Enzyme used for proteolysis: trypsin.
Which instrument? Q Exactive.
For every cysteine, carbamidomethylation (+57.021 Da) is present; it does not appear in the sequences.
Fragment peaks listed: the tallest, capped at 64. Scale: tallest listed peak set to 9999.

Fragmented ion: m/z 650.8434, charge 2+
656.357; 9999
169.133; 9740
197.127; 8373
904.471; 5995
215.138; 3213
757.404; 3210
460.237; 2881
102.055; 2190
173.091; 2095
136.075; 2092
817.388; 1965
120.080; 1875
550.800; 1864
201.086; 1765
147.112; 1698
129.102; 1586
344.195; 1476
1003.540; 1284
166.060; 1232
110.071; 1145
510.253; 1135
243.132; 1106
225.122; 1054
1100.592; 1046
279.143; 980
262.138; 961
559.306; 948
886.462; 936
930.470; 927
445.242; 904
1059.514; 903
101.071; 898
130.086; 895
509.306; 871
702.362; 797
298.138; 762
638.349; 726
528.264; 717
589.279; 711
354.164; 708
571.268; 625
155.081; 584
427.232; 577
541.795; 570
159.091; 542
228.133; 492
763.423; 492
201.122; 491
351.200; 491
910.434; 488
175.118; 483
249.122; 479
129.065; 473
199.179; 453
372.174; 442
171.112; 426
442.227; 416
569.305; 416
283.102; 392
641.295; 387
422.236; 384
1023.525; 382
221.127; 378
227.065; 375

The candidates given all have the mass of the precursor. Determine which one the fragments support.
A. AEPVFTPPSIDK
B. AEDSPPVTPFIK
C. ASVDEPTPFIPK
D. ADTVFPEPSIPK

Choose A, AEPVFTPPSIDK. The b and y ion matches total 11 for A, 4 for B, 1 for C and 1 for D.

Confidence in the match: secure, 99%
Peak annotations: imm(E) 102.055, imm(F) 120.080, y1-H2O 129.102, y1-NH3 130.086, y1 147.112, a2 173.091, b2 201.086, y2 262.138, b3 298.138, internal PVF 344.195, internal PVFT 445.242, internal PPSID 510.253, y10-H2O(2+) 541.795, y10(2+) 550.800, y5 559.306, y6-H2O 638.349, y6 656.357, y7 757.404, y8-H2O 886.462, y8 904.471, y9 1003.540, y10 1100.592